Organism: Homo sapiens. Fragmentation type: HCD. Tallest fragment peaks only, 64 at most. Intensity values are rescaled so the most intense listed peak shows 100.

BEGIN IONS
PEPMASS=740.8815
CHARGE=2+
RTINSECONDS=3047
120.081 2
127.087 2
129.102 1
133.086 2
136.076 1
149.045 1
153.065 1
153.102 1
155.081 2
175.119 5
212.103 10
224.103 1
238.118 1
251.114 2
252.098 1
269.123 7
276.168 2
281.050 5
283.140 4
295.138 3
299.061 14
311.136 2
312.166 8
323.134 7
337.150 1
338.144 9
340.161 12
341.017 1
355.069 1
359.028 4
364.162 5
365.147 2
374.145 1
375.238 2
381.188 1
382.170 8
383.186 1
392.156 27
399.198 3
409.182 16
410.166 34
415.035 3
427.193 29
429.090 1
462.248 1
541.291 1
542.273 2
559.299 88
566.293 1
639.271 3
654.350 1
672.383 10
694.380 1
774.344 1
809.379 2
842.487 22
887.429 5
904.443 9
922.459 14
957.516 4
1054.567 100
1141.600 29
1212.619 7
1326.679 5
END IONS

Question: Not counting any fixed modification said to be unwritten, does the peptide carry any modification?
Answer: Modifications to report: none.

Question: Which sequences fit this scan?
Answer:
1) GPNASPDGLIPWTR, 0.99

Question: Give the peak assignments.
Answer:
175.119 y_1
276.168 y_2
462.248 y_3
559.299 y_4
672.383 y_5
842.487 y_7
957.516 y_8
1054.567 y_9
1141.600 y_10
1326.679 y_12
155.081 b_2
269.123 b_3
340.161 b_4
427.193 b_5
639.271 b_7
809.379 b_9
922.459 b_10
541.291 y_4-H2O
542.273 y_4-NH3
251.114 b_3-H2O
252.098 b_3-NH3
323.134 b_4-NH3
409.182 b_5-H2O
410.166 b_5-NH3
127.087 a_2
312.166 a_4
399.198 a_5
212.103 internal PN
283.140 internal PNA

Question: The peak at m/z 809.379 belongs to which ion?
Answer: That's b_9 at m/z 809.379, in other words the first 9 residues (GPNASPDGL), charge 1+.